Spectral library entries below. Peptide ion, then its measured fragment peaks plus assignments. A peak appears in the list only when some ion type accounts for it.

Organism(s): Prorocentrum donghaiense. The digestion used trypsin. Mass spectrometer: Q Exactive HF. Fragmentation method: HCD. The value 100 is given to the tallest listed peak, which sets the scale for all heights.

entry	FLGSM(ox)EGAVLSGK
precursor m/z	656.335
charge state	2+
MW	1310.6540
MZ;I(rel);Annotation
120.081;100;Imm-F
129.102;24;y1-H2O
130.086;9;y1-NH3
143.117;3;int(LG-CO)
145.060;3;int(GS)
147.113;16;y1
171.112;3;int(LG)
173.128;2;int(LS-CO)
185.165;5;int(VL-CO)
186.124;3;y2-H2O
201.124;2;int(LS)
204.134;14;y2
213.159;4;int(VL)
228.134;2;int(GAV)
233.164;95;a2
235.074;3;int(SM(ox))
261.159;23;b2
274.085;3;int(GSM(ox)-H2O)
277.085;3;int(M(ox)E)
291.166;30;y3
292.095;3;int(GSM(ox))
318.182;6;b3
404.250;25;y4
454.232;2;y9++
503.317;9;y5
517.245;2;y11-H2O++
574.354;4;y6
631.376;18;y7
742.402;2;y8-H2O
760.420;13;y8
843.460;5;y9-CH4SO
907.452;5;y9
930.483;3;y10-CH4SO
987.509;22;y11-CH4SO
994.492;5;y10
1033.490;3;y11-H2O
1051.505;25;y11
$$$$
Confidence in the match: near certain

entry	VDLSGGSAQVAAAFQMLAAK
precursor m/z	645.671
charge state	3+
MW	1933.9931
MZ;I(rel);Annotation
101.071;50;Imm-Q
115.087;15;int(AA-CO)
120.081;100;Imm-F
129.102;17;y1-H2O
130.087;9;y1-NH3
143.081;12;int(AA)
147.112;38;y1
171.112;12;int(VA)
187.108;15;a2
200.102;9;int(AQ)
201.122;14;y2-NH3
215.101;61;b2
218.150;26;y2
276.134;33;int(FQ)
289.186;59;y3
328.186;7;b3
347.172;15;int(AFQ)
402.272;12;y4
415.214;10;b4
533.313;40;y5
661.371;30;y6
797.384;9;b9-H2O
808.434;42;y7
815.387;48;b9
879.468;35;y8
950.507;38;y9
1021.548;58;y10
1120.611;10;y11
$$$$
Confidence in the match: near certain

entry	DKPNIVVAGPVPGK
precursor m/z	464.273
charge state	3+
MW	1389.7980
MZ;I(rel);Annotation
129.102;27;y1-H2O
130.086;14;y1-NH3
147.113;15;y1
204.134;8;y2
226.118;7;b2-H2O
301.186;100;y3
325.186;26;b6-H2O++
400.254;6;y4
424.253;5;int(PNIV)
455.228;6;b4
497.303;5;y5
517.308;32;y11-NH3++
551.280;14;b5-NH3
554.329;17;y6
568.308;35;b5
625.362;15;y7
667.378;8;b6
724.433;8;y8
$$$$
Confidence in the match: near certain

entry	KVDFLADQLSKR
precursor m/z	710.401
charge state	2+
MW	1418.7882
MZ;I(rel);Annotation
101.107;20;a1
120.081;20;Imm-F
175.119;69;y1
200.176;16;a2
210.160;13;b2-H2O
211.144;10;b2-NH3
215.102;3;int(VD)
228.169;24;b2
235.107;10;int(DF-CO)
263.102;14;int(DF)
303.213;5;y2
315.203;3;a3
325.187;16;b3-H2O
326.171;8;b3-NH3
343.197;36;b3
362.168;4;int(VDF)
376.186;10;int(DFL)
390.247;15;y3
447.221;4;int(DFLA)
462.269;18;a4
490.266;5;b4
503.330;8;y4
575.354;16;a5
603.351;14;b5
631.386;51;y5
674.391;4;b6
746.412;33;y6
789.406;8;b7
799.444;10;y7-H2O
817.450;97;y7
912.517;4;y8-H2O
930.536;52;y8
1077.603;49;y9
1175.616;9;y10-NH3
1192.631;100;y10
1291.694;33;y11
$$$$
Confidence in the match: near certain

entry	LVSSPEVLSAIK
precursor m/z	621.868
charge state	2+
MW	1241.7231
MZ;I(rel);Annotation
129.102;11;y1-H2O
130.086;3;y1-NH3
147.113;11;y1
185.164;100;a2
187.106;3;int(VS)
201.121;2;int(LS)
213.159;34;b2
227.102;7;int(PE)
260.196;8;y2
282.183;2;b3-H2O
326.169;9;int(PEV)
331.233;2;y3
418.265;12;y4
439.252;3;int(PEVL)
526.286;2;int(PEVLS)
531.349;7;y5
597.319;2;int(PEVLSA)
630.416;3;y6
856.511;15;y8
943.541;3;y9
1030.574;30;y10
$$$$
Confidence in the match: near certain